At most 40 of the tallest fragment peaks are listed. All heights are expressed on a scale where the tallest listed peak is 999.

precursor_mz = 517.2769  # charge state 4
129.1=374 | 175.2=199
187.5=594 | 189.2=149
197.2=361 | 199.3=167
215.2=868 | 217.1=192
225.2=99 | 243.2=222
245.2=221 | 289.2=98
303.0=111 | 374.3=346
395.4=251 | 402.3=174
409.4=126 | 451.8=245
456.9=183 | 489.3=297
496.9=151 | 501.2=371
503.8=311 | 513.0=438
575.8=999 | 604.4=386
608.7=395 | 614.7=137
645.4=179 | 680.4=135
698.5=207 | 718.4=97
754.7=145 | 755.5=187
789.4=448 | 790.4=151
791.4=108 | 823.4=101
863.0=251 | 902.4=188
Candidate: EIVSELDKHIIGQDN(deam)AKR
Chance of being right: 99%
Could also be: none close
Molecular formula: C88H148N26O31 | Monoisotopic mass: 2065.0804 Da | Explained intensity: 60% | Backbone bonds with an ion: 10 of 17 | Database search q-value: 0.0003
Ions assigned:
y1 175.2
a2 215.2
b2-H2O 225.2
b2 243.2
y4++ 245.2
y3 374.3
y7++ 395.4
y8++ 451.8
y4 489.3
y13+++ 503.8
precursor-H2O++++ 513.0
y15+++ 575.8
y5 604.4
y16+++ 608.7
y12++ 698.5
y7 or b14++ 789.4
y15++ 863.0
y8 902.4

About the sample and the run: The proteins were cleaved with trypsin. Fragmentation was carried out by HCD, with Orbitrap Fusion as the instrument. Fragment masses are of low resolution, good to about 0.5 m/z.